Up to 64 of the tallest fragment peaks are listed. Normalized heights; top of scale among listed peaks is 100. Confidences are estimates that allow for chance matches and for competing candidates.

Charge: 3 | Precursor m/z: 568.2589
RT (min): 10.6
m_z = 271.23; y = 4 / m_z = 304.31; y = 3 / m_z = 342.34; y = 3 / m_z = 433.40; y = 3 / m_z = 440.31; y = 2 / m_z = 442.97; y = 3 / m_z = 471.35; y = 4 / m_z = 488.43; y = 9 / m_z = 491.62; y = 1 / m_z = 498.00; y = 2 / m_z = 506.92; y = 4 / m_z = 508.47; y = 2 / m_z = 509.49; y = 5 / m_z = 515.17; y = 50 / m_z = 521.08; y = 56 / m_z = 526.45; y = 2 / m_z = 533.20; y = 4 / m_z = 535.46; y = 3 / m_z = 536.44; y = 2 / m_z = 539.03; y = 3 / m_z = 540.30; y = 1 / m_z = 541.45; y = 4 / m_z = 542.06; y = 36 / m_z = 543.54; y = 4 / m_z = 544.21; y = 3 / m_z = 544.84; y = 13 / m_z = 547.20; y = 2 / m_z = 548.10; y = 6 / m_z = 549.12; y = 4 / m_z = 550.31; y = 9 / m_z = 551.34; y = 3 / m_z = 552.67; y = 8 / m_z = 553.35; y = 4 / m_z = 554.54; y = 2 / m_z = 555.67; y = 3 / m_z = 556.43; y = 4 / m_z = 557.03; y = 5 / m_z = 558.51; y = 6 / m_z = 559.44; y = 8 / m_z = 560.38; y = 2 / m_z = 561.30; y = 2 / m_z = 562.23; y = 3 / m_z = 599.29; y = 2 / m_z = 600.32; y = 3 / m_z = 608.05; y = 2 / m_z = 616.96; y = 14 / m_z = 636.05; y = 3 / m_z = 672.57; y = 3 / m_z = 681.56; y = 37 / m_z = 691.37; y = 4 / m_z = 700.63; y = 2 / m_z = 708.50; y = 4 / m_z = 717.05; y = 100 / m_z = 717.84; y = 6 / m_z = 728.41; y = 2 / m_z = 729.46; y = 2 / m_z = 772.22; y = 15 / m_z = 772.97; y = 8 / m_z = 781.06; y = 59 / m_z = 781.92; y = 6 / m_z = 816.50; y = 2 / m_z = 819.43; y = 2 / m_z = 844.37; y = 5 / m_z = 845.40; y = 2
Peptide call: AAQAEQERQEEEER
Est. probability: 0.99
Lower-ranked matches: none in contention
Modifications: none
Elemental formula: C66H107N23O30
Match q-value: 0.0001
Measured neutral mass: 1701.755 Da
Fragment matches:
304.31 → y2
819.43 → y6
488.43 → y7 2+
552.67 → y8 2+
616.96 → y9 2+
681.56 → y10 2+
717.05 → y11 2+
781.06 → y12 2+
521.08 → y12 3+
816.50 → y13 2+
544.84 → y13 3+
271.23 → b3
471.35 → b5
599.29 → b6
728.41 → b7
772.22 → y12-H2O 2+ or y12-NH3 2+

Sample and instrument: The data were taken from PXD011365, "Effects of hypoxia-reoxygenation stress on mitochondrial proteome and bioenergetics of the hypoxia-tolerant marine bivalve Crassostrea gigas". Species sampled: Magallana gigas. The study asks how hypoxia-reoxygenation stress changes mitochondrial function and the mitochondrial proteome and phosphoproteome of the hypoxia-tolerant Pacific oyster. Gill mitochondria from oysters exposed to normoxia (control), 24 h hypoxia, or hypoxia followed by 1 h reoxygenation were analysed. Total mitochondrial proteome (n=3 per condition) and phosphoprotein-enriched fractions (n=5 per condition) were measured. Experimental condition: material: gill mitochondria; extract: phosphoprotein-enriched mitochondrial proteins. The sample was digested using trypsin. Tandem mass spectra were obtained by CID. Fragment m/z values are accurate only to about 0.5.